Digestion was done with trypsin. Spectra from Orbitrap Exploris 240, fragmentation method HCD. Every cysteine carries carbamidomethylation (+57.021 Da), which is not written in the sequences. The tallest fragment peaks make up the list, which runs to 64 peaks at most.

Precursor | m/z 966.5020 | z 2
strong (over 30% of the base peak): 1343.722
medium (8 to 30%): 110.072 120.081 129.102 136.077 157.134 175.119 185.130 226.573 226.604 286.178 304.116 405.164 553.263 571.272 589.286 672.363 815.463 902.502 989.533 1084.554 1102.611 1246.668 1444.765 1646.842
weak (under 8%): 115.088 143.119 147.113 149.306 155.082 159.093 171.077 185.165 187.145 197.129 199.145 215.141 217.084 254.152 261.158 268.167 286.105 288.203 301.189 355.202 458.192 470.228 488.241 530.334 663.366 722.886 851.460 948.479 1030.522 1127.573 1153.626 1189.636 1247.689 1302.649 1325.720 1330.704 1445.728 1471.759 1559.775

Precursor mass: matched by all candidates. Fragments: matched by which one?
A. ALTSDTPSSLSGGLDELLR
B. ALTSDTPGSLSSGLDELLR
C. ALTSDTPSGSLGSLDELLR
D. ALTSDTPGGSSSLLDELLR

B.

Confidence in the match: 99%
Peak labels: 155.082 PG internal; 157.134 a_2; 175.119 y_1; 185.130 b_2; 187.145 LT-CO internal; 197.129 LT-H2O internal; 215.141 LT internal; 217.084 DT internal; 268.167 b_3-H2O; 286.105 TSD-H2O internal; 286.178 b_3; 288.203 y_2; 304.116 TSD internal; 355.202 b_4-H2O; 405.164 TSDT internal; 470.228 b_5-H2O; 488.241 b_5; 530.334 y_4; 571.272 b_6-H2O; 589.286 b_6; 663.366 y_13-H2O 2+; 672.363 y_13 2+; 722.886 y_14 2+; 815.463 y_7; 902.502 y_8; 989.533 y_9; 1030.522 b_11; 1102.611 y_10; 1189.636 y_11; 1246.668 y_12; 1325.720 y_13-H2O; 1343.722 y_13; 1444.765 y_14; 1559.775 y_15; 1646.842 y_16